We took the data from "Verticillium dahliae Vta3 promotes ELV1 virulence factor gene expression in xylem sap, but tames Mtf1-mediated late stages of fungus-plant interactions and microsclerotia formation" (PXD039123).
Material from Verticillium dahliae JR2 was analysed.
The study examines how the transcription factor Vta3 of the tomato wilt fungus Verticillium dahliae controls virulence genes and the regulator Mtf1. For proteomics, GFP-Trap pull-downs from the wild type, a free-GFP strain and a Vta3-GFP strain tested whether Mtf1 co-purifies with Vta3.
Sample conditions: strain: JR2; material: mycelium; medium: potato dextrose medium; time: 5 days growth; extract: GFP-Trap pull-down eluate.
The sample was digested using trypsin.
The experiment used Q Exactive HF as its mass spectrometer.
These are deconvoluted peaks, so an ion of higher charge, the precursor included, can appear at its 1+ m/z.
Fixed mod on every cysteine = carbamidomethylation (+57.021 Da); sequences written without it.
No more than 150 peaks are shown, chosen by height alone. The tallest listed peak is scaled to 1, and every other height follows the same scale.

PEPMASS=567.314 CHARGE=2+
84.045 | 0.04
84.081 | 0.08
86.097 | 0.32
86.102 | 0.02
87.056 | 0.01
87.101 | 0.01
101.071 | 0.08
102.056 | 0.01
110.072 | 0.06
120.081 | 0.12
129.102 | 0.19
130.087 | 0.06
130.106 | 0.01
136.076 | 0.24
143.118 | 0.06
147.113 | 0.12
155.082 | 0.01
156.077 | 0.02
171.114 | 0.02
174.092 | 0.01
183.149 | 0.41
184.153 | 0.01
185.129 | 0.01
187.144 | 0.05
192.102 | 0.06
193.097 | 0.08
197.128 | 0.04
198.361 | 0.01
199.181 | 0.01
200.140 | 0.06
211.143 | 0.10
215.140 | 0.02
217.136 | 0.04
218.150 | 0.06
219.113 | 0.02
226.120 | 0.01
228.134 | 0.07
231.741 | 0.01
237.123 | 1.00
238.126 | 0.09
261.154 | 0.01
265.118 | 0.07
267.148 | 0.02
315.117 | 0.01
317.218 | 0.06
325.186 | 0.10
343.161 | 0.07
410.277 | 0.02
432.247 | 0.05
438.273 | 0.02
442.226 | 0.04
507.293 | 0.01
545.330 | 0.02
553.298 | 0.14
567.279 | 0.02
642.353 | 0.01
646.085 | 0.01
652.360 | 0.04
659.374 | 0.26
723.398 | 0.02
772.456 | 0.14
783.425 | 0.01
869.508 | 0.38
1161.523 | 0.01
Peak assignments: 84.081 [imm. K-NH3] | 86.097 [imm. L/I] | 87.056 [imm. N] | 87.101 [imm. L/I iso1] | 129.102 [y1-H2O] | 130.087 [y1-NH3] | 130.106 [y1-H2O iso1] | 136.076 [imm. Y] | 143.118 [internal VA-CO] | 147.113 [y1] | 171.114 [internal VA] | 183.149 [internal PI-CO] | 184.153 [internal PI-CO iso1] | 200.140 [y2-H2O] | 211.143 [internal PI] | 218.150 [y2] | 228.134 [internal IN] | 237.123 [a2] | 238.126 [a2 iso1] | 265.118 [b2] | 317.218 [y3] | 325.186 [internal PIN] | 343.161 [internal NID] | 432.247 [y4] | 438.273 [internal PINI] | 545.330 [y5] | 553.298 [internal PINID] | 642.353 [y6-NH3] | 659.374 [y6] | 772.456 [y7] | 869.508 [y8]
Matches:
#1 TYPINIDVAK (0.99)
Modifications: none; Molecular formula: C52H84N12O16; Monoisotopic mass: 1132.6128 Da; Share of listed intensity explained: 82%; Backbone bonds with an ion: 8 of 9; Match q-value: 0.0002